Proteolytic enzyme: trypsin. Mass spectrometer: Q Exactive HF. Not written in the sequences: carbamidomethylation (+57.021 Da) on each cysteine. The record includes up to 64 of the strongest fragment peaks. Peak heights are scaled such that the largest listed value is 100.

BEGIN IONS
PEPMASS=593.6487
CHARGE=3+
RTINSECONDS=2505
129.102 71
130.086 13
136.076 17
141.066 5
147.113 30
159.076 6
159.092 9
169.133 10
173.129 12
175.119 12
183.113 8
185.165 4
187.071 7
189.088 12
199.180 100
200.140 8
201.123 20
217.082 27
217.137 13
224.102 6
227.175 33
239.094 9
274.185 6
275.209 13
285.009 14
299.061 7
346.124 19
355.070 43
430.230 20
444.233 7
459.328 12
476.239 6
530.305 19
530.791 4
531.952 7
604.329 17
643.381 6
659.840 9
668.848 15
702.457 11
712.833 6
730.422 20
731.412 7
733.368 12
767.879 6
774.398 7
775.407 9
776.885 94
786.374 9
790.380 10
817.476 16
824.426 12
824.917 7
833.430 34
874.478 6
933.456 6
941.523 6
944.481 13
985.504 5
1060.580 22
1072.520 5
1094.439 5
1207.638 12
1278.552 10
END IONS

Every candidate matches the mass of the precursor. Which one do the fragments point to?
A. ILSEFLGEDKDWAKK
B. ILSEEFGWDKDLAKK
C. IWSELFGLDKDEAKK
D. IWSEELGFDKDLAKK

B
b and y ion matches: 7 for A, 14 for B, 3 for C and 6 for D.

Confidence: 99%
Annotated peaks:
- y1, 147.113
- y2, 275.209
- y4, 459.328
- y6, 702.457
- y7, 817.476
- y9, 1060.580
- y9^2+, 530.791
- y10, 1207.638
- y10^2+, 604.329
- y11^2+, 668.848
- y12^2+, 733.368
- y13^2+, 776.885
- y14^2+, 833.430
- b2, 227.175
- y1-18, 129.102
- y1-17, 130.086
- y11-18^2+, 659.840
- y13-18^2+, 767.879
- y14-18^2+, 824.426
- y14-17^2+, 824.917
- a2, 199.180
- internal LS-28, 173.129
- internal LS-18, 183.113
- internal SE-28, 189.088
- internal AK, 200.140
- internal LS, 201.123
- internal SE, 217.082
- internal SEE, 346.124
- imm(W), 159.092